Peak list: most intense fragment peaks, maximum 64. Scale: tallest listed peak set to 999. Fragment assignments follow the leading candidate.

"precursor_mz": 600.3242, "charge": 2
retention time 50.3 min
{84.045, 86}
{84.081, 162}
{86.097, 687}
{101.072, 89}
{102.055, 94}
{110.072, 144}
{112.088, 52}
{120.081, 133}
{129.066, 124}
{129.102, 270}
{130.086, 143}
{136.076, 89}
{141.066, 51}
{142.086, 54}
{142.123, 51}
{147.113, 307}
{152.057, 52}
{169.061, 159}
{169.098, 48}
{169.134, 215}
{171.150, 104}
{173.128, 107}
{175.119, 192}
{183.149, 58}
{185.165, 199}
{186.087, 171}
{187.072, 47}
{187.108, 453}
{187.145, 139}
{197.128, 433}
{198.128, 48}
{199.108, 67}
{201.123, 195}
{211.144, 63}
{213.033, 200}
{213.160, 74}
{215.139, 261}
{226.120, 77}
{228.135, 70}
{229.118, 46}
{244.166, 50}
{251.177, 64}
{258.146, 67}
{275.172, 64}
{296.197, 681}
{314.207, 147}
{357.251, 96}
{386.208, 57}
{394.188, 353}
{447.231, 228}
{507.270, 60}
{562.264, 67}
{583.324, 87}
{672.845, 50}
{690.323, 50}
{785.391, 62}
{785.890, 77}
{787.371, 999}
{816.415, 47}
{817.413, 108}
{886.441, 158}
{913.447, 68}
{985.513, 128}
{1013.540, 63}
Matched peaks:
- y1+ +R, 175.119
- y4+ +GSQ, 447.231
- y5+ +D, 562.264
- y6+ +Q, 690.323
- y7+ +P, 787.371
- y7++, 394.188
- y8+ +V, 886.441
- y9+ +V, 985.513
- b2+ +IT, 215.139
- b3+ +V, 314.207
- b2-H2O+, 197.128
- b3-H2O+, 296.197
- a2+, 187.145
- int(TV-CO), 173.128
- int(TV), 201.123
- int(PQ), 226.120
- immonium Q-NH3, 84.045
- immonium L/I, 86.097
- immonium Q, 101.072
- immonium R-NH3, 112.088
Shortlist:
- ITVVPQDGSQR | very high, 99%
PTMs: none
Elemental formula: C50H86N16O18
Error: +2.7 ppm
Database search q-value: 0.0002
Protein: Fibronectin type-III domain-containing protein (let-805, Q9UB28)
Taxon: Caenorhabditis elegans
Observed mass: 1198.634 Da

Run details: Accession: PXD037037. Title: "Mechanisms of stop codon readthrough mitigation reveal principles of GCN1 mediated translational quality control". The study's record names Caenorhabditis elegans and Homo sapiens. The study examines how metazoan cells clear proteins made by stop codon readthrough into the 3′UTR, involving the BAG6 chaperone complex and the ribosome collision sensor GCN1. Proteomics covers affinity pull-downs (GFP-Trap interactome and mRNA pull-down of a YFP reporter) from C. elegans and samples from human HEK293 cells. Proteolysis was carried out with trypsin. Setup: Q Exactive HF, HCD.